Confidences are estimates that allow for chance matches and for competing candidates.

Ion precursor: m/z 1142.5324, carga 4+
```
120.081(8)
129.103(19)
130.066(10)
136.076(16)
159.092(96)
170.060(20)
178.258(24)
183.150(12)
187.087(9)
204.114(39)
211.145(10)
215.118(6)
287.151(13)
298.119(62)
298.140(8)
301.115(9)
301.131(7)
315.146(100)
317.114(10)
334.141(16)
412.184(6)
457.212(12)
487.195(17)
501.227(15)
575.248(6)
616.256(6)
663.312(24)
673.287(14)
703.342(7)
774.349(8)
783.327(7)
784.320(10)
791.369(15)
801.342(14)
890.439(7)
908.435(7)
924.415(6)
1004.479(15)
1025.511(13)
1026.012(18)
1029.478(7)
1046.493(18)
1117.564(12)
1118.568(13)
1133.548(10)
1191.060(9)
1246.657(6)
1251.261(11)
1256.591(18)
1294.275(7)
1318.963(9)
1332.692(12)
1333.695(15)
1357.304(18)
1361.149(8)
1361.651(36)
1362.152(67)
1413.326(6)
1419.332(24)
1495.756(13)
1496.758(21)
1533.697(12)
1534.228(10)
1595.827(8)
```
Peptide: WQWN[+0.9840]GQPAENYKNTQPIMNTNGSYFVYSKLNVQKSNWE with an M+2 precursor [good]
Modifications: deamidation on N4
Elemental formula: C206H294N54O63S
Calculated monoisotopic mass: 4564.1182 Da
Share of listed intensity explained: 53%
Backbone bonds with an ion: 11 of 37
Observed mass: 4566.100 Da (M+2 peak)
Ion assignments:
| m/z | ion |
|---|---|
| 120.081 | Imm-F |
| 136.076 | Imm-Y |
| 159.092 | Imm-W |
| 183.150 | PI-28 internal |
| 211.145 | PI internal |
| 287.151 | a(2) |
| 298.119 | b(2)-17 |
| 298.140 | PAE internal |
| 301.115 | N[+0.9840]GQ internal |
| 301.131 | NW internal |
| 315.146 | b(2) |
| 334.141 | y(2) |
| 412.184 | PAEN internal |
| 487.195 | QWN[+0.9840]G internal |
| 501.227 | b(3) |
| 575.248 | PAENY internal |
| 616.256 | b(4) |
| 663.312 | y(5) |
| 703.342 | PAENYK internal |
| 774.349 | y(6)-17 |
| 783.327 | b(6)-18 |
| 791.369 | y(6) |
| 890.439 | y(7) |
| 1004.479 | y(8) |
| 1117.564 | y(9) |
| 1118.568 | y(9)+i |
| 1332.692 | y(11) |
| 1333.695 | y(11)+i |
| 1495.756 | y(12) |
| 1496.758 | y(12)+i |

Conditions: The material is from Homo sapiens. The study examines how ACAD10 and ACAD11 metabolize 4-hydroxy fatty acids and how ACAD10 is internally cleaved during maturation. This dataset contains proteomic analysis of HA-tagged ACAD10 pulled down from HepG2 cells, used to map the internal cleavage site of ACAD10 by searching with trypsin or GluC (semi-specific) digestion settings. Conditions of this sample: material: cell lysate affinity pull-down; extract: anti-HA pull-down. Digestion of the proteins employed Glu-C. MS/MS on Orbitrap Fusion Lumos, fragmentation by HCD.